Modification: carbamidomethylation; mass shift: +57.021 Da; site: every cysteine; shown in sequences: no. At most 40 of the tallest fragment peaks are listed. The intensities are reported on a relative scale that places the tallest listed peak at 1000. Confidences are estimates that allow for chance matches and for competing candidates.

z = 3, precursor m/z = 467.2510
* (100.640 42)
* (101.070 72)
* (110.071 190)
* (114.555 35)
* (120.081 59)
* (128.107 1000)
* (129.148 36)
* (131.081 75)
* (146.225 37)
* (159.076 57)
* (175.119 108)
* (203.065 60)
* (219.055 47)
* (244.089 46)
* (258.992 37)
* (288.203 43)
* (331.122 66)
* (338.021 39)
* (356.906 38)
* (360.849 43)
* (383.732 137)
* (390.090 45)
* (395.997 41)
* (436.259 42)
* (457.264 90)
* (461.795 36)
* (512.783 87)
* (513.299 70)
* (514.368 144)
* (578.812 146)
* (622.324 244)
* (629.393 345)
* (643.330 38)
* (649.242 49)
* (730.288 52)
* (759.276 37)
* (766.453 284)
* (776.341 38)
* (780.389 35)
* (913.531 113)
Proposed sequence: (carb)-LSDQFHDILIR
Posterior probability: 99%
Molecular formula: C62H98N18O19
Calculated monoisotopic mass: 1398.7256 Da
Precursor error: +4.0 ppm
Matched intensity: 52%
Bond coverage: 8 of 10
Precursor neutral mass: 1398.731 Da
Stretches of unproven order: D3-Q4
Fragment matches: [(101.07, "immonium Q"), (110.07, "immonium H"), (120.08, "immonium F"), (175.12, "y1"), (203.07, "int SD"), (288.20, "y2"), (331.12, "int SDQ"), (383.73, "y6(2+)"), (457.26, "y7(2+)"), (512.78, "y8-NH3(2+)"), (514.37, "y4"), (578.81, "y9(2+)"), (622.32, "y10(2+)"), (629.39, "y5"), (766.45, "y6"), (913.53, "y7")]

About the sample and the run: Sampled organism(s): Homo sapiens. enzyme=trypsin. The fragmentation method was HCD.